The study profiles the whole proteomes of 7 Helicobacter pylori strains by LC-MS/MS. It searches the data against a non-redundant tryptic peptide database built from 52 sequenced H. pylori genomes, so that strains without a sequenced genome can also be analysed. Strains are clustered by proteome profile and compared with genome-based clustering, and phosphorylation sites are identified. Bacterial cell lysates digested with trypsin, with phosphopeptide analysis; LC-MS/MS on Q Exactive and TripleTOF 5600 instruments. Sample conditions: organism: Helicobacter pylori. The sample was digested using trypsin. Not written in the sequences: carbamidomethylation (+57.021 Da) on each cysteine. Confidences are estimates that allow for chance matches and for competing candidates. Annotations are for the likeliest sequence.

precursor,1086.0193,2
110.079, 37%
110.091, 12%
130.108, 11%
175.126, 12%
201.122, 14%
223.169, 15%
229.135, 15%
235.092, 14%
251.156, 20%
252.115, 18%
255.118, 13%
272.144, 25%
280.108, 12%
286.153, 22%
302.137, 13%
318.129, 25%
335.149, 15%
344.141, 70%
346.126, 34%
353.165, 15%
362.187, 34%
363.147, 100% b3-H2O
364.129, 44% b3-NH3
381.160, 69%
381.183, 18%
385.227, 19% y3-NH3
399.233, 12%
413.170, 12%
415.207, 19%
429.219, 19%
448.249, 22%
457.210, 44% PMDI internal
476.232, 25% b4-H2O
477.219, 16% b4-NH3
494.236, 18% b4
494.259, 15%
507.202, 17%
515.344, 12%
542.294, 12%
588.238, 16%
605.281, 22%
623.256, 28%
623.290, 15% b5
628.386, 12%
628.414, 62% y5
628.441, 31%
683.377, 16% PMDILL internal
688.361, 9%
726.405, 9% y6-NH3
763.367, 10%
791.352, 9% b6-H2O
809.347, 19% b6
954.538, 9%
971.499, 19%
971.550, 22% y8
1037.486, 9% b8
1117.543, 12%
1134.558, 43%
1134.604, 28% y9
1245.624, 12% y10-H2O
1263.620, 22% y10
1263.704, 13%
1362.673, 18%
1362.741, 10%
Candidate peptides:
1) ENHLEWVEYPMDILLNR, 45%
2) ENHLEWVEYPMDILINR, 45%
I/L variants: identical fragment masses.
Precursor neutral mass: 2170.024 Da